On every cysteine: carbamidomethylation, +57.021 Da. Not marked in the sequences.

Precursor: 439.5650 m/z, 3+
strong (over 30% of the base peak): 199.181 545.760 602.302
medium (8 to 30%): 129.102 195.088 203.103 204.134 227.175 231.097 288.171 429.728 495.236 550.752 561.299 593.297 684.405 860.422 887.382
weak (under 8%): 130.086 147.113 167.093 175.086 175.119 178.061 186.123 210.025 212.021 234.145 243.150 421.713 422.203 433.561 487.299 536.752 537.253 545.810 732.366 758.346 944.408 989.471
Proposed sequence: LLTEQNREEGK [very strong]
Backbone bonds with an ion: 8 of 10
Observed mass: 1315.673 Da
Order not fixed by the main ion series: N6-E8
Matched peaks:
545.76  y9++
199.18  a2
602.30  y10++
204.13  y2
593.30  y10-H2O++
495.24  y8++
129.10  y1-H2O
203.10  internal TE-CO
227.18  b2
231.10  internal TE
860.42  y7
433.56  p-H2O+++
147.11  y1
732.37  y6
537.25  y9-NH3++
130.09  y1-NH3
422.20  y7-NH3++
536.75  y9-H2O++
421.71  y7-H2O++
989.47  y8
186.12  y2-H2O
167.09  y3++

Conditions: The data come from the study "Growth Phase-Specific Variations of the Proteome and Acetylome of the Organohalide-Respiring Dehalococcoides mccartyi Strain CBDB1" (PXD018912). Material from Dehalococcoides mccartyi CBDB1 was analysed. Sample conditions: strain: CBDB1; material: cells; medium: carbonate-buffered synthetic medium with acetate, hydrogen and 1,2,3-trichlorobenzene. Proteolysis was carried out with trypsin.